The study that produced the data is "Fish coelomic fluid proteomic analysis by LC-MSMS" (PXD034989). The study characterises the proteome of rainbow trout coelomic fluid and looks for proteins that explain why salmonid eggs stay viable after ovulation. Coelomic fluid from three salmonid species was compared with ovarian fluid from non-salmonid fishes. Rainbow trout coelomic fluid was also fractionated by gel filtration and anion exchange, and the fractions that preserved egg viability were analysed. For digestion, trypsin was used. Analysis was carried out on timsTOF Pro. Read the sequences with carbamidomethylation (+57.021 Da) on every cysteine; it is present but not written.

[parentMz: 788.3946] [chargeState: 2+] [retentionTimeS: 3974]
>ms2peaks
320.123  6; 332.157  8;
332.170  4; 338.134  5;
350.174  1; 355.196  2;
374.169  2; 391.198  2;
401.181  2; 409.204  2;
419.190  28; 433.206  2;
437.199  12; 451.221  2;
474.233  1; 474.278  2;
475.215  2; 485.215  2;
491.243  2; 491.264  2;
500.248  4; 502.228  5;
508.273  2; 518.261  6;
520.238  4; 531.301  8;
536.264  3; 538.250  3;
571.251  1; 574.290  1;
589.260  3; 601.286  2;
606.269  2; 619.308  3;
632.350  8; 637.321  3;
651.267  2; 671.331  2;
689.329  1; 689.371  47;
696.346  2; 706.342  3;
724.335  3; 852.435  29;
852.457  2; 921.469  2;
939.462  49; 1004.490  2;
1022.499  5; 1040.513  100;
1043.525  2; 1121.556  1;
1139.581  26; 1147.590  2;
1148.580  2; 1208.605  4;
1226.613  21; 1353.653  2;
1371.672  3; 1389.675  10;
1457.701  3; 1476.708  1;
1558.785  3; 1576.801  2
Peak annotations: 320.123 SYS-H2O internal | 332.157 b(3)-H2O | 338.134 SYS internal | 350.174 b(3) | 409.204 a(4) | 419.190 b(4)-H2O | 437.199 b(4) | 474.278 y(3) | 508.273 a(5) | 518.261 b(5)-H2O | 531.301 y(4) | 536.264 b(5) | 619.308 b(6)-H2O | 632.350 y(5) | 637.321 b(6) | 689.371 y(6) | 706.342 b(7)-H2O | 852.435 y(7) | 939.462 y(8) | 1022.499 y(9)-H2O | 1040.513 y(9) | 1139.581 y(10) | 1208.605 y(11)-H2O | 1226.613 y(11) | 1371.672 y(12)-H2O | 1389.675 y(12) | 1476.708 y(13)
Candidate peptides:
1. VSYSVTSYGTGWIR, probability 0.99
Modifications: none; Intensity explained: 83%; Cleavages seen: 11 of 13; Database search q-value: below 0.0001; Protein match: Ig-like domain-containing protein (A0A8C1VKE7); Position in protein: 24-37; Neutral mass: 1574.775 Da; Residues whose order the peaks leave open: W12-R14